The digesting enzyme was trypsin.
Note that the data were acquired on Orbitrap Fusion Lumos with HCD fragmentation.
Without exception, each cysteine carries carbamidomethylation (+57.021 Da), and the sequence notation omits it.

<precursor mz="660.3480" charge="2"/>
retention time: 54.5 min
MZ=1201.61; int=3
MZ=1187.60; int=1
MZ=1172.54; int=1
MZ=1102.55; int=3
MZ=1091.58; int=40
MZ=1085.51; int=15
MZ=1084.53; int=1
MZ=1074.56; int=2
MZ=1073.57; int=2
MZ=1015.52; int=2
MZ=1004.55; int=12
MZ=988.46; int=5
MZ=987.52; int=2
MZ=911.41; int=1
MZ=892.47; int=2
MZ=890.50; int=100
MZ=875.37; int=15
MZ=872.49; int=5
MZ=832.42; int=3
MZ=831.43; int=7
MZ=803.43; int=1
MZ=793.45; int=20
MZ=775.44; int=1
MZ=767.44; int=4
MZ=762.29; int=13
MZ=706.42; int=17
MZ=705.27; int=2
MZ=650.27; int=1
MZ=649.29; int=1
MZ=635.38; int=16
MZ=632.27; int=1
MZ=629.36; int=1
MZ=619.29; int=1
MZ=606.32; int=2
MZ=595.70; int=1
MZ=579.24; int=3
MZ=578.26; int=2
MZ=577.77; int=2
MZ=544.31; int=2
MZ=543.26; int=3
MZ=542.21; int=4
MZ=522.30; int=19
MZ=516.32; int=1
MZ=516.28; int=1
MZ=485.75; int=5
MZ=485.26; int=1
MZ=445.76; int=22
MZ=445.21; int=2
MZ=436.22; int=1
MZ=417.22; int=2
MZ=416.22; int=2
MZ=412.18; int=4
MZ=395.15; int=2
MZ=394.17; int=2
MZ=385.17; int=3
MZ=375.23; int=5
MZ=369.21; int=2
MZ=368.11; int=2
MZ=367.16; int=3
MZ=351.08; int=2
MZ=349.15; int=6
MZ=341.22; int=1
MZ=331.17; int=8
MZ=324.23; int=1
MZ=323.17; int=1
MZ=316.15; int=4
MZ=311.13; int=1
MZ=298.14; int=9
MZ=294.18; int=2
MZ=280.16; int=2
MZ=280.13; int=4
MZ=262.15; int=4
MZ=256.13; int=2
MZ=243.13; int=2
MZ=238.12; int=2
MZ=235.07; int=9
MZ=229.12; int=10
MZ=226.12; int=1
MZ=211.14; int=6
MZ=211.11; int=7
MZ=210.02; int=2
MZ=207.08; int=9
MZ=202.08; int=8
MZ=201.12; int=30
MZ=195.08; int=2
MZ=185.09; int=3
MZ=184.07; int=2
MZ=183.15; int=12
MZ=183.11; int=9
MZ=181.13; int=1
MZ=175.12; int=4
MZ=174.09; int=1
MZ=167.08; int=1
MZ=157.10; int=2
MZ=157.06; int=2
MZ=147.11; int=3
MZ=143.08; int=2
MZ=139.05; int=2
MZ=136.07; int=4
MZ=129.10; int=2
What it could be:
1) EVSNPSAIFLSR (prob. 99%)
Chemical formula: C58H94N16O19; Calculated mass: 1318.6881 Da; Precursor error: -5.0 ppm; Matched intensity: 62%; Neutral mass: 1318.681 Da; Stretches of unproven order: E1-V2
Assigned peaks:
| m/z | ion |
|---|---|
| 157.10 | internal PS-CO |
| 167.08 | internal PS-H2O |
| 174.09 | internal SN-CO |
| 175.12 | y1 |
| 184.07 | internal SN-H2O |
| 185.09 | internal PS |
| 201.12 | a2 |
| 202.08 | internal SN |
| 211.11 | b2-H2O |
| 229.12 | b2 |
| 238.12 | internal PSA-H2O |
| 256.13 | internal PSA |
| 262.15 | y2 |
| 298.14 | b3-H2O |
| 316.15 | b3 |
| 369.21 | internal PSAI |
| 375.23 | y3 |
| 412.18 | b4-H2O |
| 445.76 | y8^2 |
| 516.28 | internal PSAIF |
| 522.30 | y4 |
| 629.36 | internal PSAIFL |
| 635.38 | y5 |
| 706.42 | y6 |
| 775.44 | y7-H2O |
| 793.45 | y7 |
| 872.49 | y8-H2O |
| 890.50 | y8 |
| 987.52 | y9-NH3 |
| 1004.55 | y9 |
| 1073.57 | y10-H2O |
| 1074.56 | y10-NH3 |
| 1091.58 | y10 |